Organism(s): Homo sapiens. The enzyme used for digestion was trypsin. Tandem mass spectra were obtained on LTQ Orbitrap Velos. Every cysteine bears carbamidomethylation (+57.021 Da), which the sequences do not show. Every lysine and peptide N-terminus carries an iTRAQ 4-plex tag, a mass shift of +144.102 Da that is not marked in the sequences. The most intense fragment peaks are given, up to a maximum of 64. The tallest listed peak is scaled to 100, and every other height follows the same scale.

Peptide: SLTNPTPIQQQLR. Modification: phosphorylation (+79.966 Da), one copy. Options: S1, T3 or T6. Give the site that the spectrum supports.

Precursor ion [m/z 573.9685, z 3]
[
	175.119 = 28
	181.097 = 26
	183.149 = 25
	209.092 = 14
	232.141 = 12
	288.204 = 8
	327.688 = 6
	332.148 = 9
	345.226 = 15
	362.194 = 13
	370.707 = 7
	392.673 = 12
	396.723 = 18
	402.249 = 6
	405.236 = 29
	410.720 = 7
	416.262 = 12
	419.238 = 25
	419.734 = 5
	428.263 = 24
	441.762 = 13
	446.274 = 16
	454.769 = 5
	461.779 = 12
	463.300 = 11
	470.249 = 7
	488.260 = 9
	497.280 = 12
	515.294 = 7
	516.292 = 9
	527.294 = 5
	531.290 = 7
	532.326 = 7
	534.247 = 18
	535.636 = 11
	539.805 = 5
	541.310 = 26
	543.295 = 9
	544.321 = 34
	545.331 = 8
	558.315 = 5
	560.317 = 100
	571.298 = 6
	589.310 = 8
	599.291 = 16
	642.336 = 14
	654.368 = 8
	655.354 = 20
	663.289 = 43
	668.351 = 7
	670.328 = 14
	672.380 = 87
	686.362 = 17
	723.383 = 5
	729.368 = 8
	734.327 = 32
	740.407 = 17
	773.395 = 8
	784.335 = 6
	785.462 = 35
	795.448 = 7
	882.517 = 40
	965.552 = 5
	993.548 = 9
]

The modification is placed on T6, which gives SLTNPT[+79.9663]PIQQQLR. The signal assigned to b(3) at 446.274 and b(4) at 560.317 is compatible with T6 and not with T3. The evidence from b(2) at 345.226, b(3) at 446.274 and b(4) at 560.317 fits T6 and not S1.

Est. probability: 0.99
Fragment ions: {"175.119": "y(1)", "232.141": "b(1)", "288.204": "y(2)", "345.226": "b(2)", "416.262": "y(3)", "428.263": "b(3)-H2O", "441.762": "y(7)^2", "446.274": "b(3)", "527.294": "y(4)-NH3", "532.326": "a(4)", "541.310": "parent-H3PO4^3", "543.295": "b(4)-NH3", "544.321": "y(4)", "545.331": "y(4)+i", "560.317": "b(4)", "655.354": "y(5)-NH3", "672.380": "y(5)", "740.407": "b(6)-H3PO4", "785.462": "y(6)", "882.517": "y(7)", "965.552": "y(8)-H3PO4"}